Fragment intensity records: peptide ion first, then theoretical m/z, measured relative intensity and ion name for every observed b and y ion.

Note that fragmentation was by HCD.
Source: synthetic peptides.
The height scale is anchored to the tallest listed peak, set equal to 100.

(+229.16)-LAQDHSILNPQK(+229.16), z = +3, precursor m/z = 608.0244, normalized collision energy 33
301.197; 17 (y3^2)
343.254; 1 (b1)
358.219; 2 (y4^2)
376.276; 16 (y1)
397.722; 37 (b5^2)
414.291; 1 (b2)
441.238; 100 (b6^2)
497.780; 25 (b7^2)
504.334; 9 (y2)
542.350; 3 (b3)
554.322; 16 (b8^2)
601.387; 72 (y3)
611.343; 18 (b9^2)
657.377; 18 (b4)
715.430; 23 (y4)
723.899; 3 (b11^2)
794.436; 4 (b5)
828.514; 13 (y5)
881.468; 3 (b6)
941.598; 3 (y6)
994.552; 1 (b7)
1028.630; 2 (y7)
1107.636; 1 (b8)
1221.679; 2 (b9)

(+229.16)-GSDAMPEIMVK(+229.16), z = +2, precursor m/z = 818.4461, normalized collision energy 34
287.192; 9 (b1)
374.224; 8 (b2)
376.276; 66 (y1)
475.344; 29 (y2)
489.251; 100 (b3)
560.288; 55 (b4)
606.385; 30 (y3)
691.328; 81 (b5)
719.469; 17 (y4)
848.511; 4 (y5)
917.424; 24 (b7)
945.564; 64 (y6)
1030.508; 14 (b8)
1076.604; 8 (y7)
1147.642; 18 (y8)
1161.548; 14 (b9)
1260.617; 9 (b10)
1262.669; 3 (y9)
1349.701; 2 (y10)

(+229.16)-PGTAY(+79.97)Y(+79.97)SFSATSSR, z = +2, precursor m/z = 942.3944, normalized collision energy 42
175.119; 100 (y1)
262.151; 27 (y2)
349.183; 35 (y3)
384.244; 33 (b2)
450.231; 34 (y4)
485.292; 35 (b3)
521.268; 26 (y5)
556.329; 45 (b4)
608.300; 29 (y6)
755.368; 18 (y7)
799.359; 33 (b5)
842.400; 9 (y8)

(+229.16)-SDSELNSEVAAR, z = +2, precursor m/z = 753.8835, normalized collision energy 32
175.119; 71 (y1)
317.193; 29 (y3)
416.262; 57 (y4)
432.229; 100 (b2)
648.304; 43 (b4)
761.388; 14 (b5)
859.463; 29 (y8)
875.431; 14 (b6)
1075.538; 43 (y10)
1091.505; 43 (b8)
1190.565; 29 (y11)
1332.648; 14 (b11)

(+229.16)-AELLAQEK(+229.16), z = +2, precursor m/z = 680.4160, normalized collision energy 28
301.207; 43 (b1)
376.276; 51 (y1)
430.250; 62 (b2)
505.318; 37 (y2)
543.334; 64 (b3)
633.377; 55 (y3)
656.418; 84 (b4)
704.414; 100 (y4)
727.455; 52 (b5)
817.498; 60 (y5)
855.514; 35 (b6)
930.582; 48 (y6)
984.556; 36 (b7)
1059.625; 41 (y7)

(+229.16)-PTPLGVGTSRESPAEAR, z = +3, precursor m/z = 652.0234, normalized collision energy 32
175.119; 71 (y1)
246.156; 100 (y2)
272.148; 3 (y5^2)
428.271; 33 (b2)
458.236; 3 (y8^2)
543.289; 21 (y5)
598.353; 9 (b10^2)
630.321; 28 (y6)
638.407; 10 (b4)
658.831; 5 (y13^2)
662.875; 4 (b11^2)
695.429; 40 (b5)
706.391; 16 (b12^2)
754.917; 4 (b13^2)
759.363; 16 (y7)
763.900; 32 (y15^2)
790.436; 17 (b14^2)
814.424; 6 (y16^2)
851.519; 8 (b7)
854.957; 51 (b15^2)
890.476; 25 (b16^2)
952.567; 5 (b8)

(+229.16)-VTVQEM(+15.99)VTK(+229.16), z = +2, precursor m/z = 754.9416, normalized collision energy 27
329.239; 100 (b1)
376.276; 48 (y1)
430.286; 47 (b2)
477.323; 43 (y2)
529.355; 49 (b3)
576.392; 20 (y3)
657.413; 36 (b4)
786.456; 43 (b5)
852.470; 21 (y5)
933.491; 9 (b6)
980.528; 28 (y6)
1032.560; 13 (b7)
1079.597; 12 (y7)
1133.607; 7 (b8)
1180.645; 36 (y8)

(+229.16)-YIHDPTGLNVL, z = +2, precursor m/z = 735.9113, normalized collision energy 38
132.102; 4 (y1)
231.170; 6 (y2)
393.234; 19 (b1)
428.232; 11 (b5^2)
478.756; 20 (b6^2)
483.256; 10 (y9^2)
506.318; 51 (b2)
507.266; 65 (b7^2)
563.808; 21 (b8^2)
620.830; 44 (b9^2)
643.377; 22 (b3)
670.364; 6 (b10^2)
713.419; 2 (y7)
758.403; 100 (b4)
956.504; 3 (b6)
1013.525; 5 (b7)
1126.609; 3 (b8)
1240.652; 3 (b9)

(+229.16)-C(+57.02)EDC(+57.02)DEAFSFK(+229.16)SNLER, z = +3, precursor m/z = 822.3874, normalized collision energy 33
175.119; 68 (y1)
304.162; 6 (y2)
390.201; 15 (b1)
417.246; 4 (y3)
488.293; 7 (y6^2)
519.243; 16 (b2)
561.827; 9 (y7^2)
605.343; 25 (y8^2)
618.321; 13 (y5)
634.270; 55 (b3)
678.877; 11 (y9^2)
714.396; 43 (y10^2)
778.917; 100 (y11^2)
909.328; 54 (b5)
916.446; 45 (y13^2)
924.421; 17 (b11^2)
967.937; 6 (b12^2)
973.959; 11 (y14^2)
1024.958; 15 (b13^2)
1038.371; 11 (b6)
1081.500; 6 (b14^2)
1109.408; 19 (b7)
1146.022; 44 (b15^2)
1209.679; 7 (y8)

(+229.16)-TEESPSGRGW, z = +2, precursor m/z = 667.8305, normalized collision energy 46
205.097; 23 (y1)
262.119; 29 (y2)
331.218; 35 (b1)
418.220; 8 (y3)
438.204; 14 (y8^2)
460.260; 61 (b2)
475.241; 9 (y4)
537.275; 4 (b8^2)
565.786; 4 (b9^2)
589.303; 100 (b3)
676.335; 85 (b4)
746.358; 35 (y7)
773.388; 4 (b5)
860.420; 8 (b6)
875.401; 17 (y8)
917.441; 7 (b7)
1004.443; 6 (y9)

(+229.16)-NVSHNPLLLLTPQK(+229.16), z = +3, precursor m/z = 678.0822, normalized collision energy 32
301.197; 18 (y3^2)
334.190; 8 (b4^2)
351.721; 4 (y4^2)
376.276; 14 (y1)
391.211; 68 (b5^2)
439.738; 40 (b6^2)
443.282; 2 (b2)
496.280; 97 (b7^2)
504.334; 7 (y2)
530.314; 5 (b3)
552.822; 100 (b8^2)
601.387; 96 (y3)
609.364; 46 (b9^2)
665.906; 5 (b10^2)
667.372; 7 (b4)
702.435; 40 (y4)
716.430; 3 (b11^2)
781.415; 18 (b5)
815.519; 17 (y5)
928.603; 10 (y6)
991.552; 2 (b7)
1041.687; 6 (y7)
1104.636; 2 (b8)
1217.720; 2 (b9)
1251.824; 1 (y9)

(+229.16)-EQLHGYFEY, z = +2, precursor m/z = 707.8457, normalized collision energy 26
182.081; 1 (y1)
311.124; 3 (y2)
359.213; 2 (b1)
369.211; 12 (b4^2)
397.722; 47 (b5^2)
458.192; 6 (y3)
479.253; 63 (b6^2)
487.271; 6 (b2)
552.787; 46 (b7^2)
600.355; 20 (b3)
617.309; 100 (b8^2)
621.255; 1 (y4)
678.277; 2 (y5)
737.414; 33 (b4)
794.436; 13 (b5)
815.336; 6 (y6)
957.499; 17 (b6)
1104.568; 4 (b7)
1233.610; 1 (b8)